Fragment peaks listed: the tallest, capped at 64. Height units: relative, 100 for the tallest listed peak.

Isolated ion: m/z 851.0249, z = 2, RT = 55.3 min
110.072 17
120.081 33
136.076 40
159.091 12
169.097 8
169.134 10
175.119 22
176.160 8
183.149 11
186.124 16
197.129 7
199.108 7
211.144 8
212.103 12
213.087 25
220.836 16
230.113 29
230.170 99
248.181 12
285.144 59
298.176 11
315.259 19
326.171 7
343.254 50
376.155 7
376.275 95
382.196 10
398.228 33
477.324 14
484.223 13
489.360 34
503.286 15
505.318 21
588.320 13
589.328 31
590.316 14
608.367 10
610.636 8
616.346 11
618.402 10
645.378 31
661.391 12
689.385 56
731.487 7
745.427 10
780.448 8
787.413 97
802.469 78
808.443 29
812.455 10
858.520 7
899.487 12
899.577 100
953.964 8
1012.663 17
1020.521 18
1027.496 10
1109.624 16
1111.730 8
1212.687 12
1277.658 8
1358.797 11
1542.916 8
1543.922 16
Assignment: [TMT6plex]-LC[Carbamidomethyl]SVIPALELK[TMT6plex] - 99%
Modifications: a TMT 6/10/11-plex tag on the N-terminus, carbamidomethylation on C2 and a TMT 6/10/11-plex tag on K11
Error: +2.4 ppm
Intensity explained: 43%
Order not fixed by the main ion series: P6-A7
Fragment ions: 376.275 [y1] | 489.360 [y2] | 618.402 [y3] | 731.487 [y4] | 899.577 [y6] | 1012.663 [y7] | 1111.730 [y8] | 1358.797 [y10] | 343.254 [b1] | 503.286 [b2] | 590.316 [b3] | 689.385 [b4] | 802.469 [b5] | 1212.687 [b9] | 315.259 [a1] | 661.391 [a4] | 230.170 [whole tag]

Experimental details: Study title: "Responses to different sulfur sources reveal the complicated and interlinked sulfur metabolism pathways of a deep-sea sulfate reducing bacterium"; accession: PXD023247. The origin of the sample is Oceanidesulfovibrio marinus. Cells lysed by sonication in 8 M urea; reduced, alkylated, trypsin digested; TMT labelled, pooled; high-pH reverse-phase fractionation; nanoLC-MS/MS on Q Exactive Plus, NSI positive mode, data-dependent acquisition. Experimental condition: run type: fraction series; strain: CS1; material: cells. The digest was prepared with trypsin. MS/MS on Q Exactive Plus, fragmentation by HCD.